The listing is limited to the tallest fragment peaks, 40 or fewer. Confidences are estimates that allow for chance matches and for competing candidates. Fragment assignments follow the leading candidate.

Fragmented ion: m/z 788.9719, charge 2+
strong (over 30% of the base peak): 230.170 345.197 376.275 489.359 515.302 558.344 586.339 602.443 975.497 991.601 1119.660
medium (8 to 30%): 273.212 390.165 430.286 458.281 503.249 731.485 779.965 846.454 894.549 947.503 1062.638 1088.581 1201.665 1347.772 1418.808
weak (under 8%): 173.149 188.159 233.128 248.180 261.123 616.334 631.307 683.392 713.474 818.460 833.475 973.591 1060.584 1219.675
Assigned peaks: 230.170 -> intact tag, 233.128 -> int PY-CO, 261.123 -> int PY, 345.197 -> b1, 376.275 -> y1, 390.165 -> int PYE, 430.286 -> a2, 458.281 -> b2, 489.359 -> y2, 503.249 -> int PYEI, 515.302 -> b3, 558.344 -> a4, 586.339 -> b4, 602.443 -> y3, 616.334 -> int PYEIL, 683.392 -> b5, 713.474 -> y4-H2O, 731.485 -> y4, 779.965 -> precursor-H2O++, 818.460 -> a6, 846.454 -> b6, 894.549 -> y5, 947.503 -> a7, 973.591 -> y6-H2O, 975.497 -> b7, 991.601 -> y6, 1060.584 -> a8, 1062.638 -> y7, 1088.581 -> b8, 1119.660 -> y8, 1201.665 -> b9
Possible identities:
#1 [TMT6plex]-DIGAPYEILK[TMT6plex]	0.99
Modified residues: a TMT 6/10/11-plex tag on the N-terminus and a TMT 6/10/11-plex tag on K10; Chemical formula: C68[13C]8H123N13[15N]2O20; Calculated monoisotopic mass: 1575.9278 Da; Precursor error: +0.9 ppm; Matched intensity: 93%; Backbone bonds with an ion: 9 of 9; Source protein: Pyridoxal 5'-phosphate synthase subunit PdxS (pdxS, P60797); Species: Staphylococcus aureus; Neutral mass: 1575.929 Da; Order taken from the database: none

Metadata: Taxon: Staphylococcus aureus. Sample details: tmt mix: ticagrelor doses and temperatures (2D thermal proteome profiling). Peptides were produced with trypsin as the protease. The instrument used was Q Exactive.